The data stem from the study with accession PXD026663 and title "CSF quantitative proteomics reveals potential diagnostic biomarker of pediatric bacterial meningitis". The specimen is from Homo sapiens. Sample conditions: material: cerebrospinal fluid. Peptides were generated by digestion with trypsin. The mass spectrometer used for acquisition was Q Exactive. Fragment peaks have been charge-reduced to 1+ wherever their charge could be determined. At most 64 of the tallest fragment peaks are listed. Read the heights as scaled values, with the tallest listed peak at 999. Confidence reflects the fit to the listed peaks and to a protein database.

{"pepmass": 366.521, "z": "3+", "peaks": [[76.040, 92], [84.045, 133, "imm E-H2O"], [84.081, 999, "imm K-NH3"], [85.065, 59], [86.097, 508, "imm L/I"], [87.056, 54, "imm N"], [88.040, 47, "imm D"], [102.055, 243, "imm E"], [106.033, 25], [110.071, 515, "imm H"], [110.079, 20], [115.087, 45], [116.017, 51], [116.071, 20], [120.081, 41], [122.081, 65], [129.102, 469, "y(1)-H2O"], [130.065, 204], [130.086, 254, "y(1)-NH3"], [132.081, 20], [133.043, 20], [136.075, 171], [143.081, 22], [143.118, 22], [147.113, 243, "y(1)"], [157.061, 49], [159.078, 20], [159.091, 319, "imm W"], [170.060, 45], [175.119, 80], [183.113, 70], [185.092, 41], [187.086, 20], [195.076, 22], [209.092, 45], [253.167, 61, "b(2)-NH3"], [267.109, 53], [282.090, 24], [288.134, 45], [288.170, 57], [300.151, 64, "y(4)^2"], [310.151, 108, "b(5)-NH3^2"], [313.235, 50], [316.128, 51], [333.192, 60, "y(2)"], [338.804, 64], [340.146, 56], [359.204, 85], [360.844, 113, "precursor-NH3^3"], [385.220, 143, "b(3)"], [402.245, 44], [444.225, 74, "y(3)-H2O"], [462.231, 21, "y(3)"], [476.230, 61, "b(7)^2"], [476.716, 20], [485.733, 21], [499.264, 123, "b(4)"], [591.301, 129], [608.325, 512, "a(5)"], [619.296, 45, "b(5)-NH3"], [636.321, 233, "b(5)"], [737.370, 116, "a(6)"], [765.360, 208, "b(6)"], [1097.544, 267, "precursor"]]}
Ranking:
1. LRDNHEWK 99%
Chemical formula: C48H72N16O14; Calculated mass: 1096.5414 Da; Explained intensity: 75%; Bonds covered: 5 of 7; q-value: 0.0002; Protein: Ribonuclease T2 (RNASET2, O00584); Species: Homo sapiens; Neutral mass: 1096.541 Da; Order taken from the database: L1-D3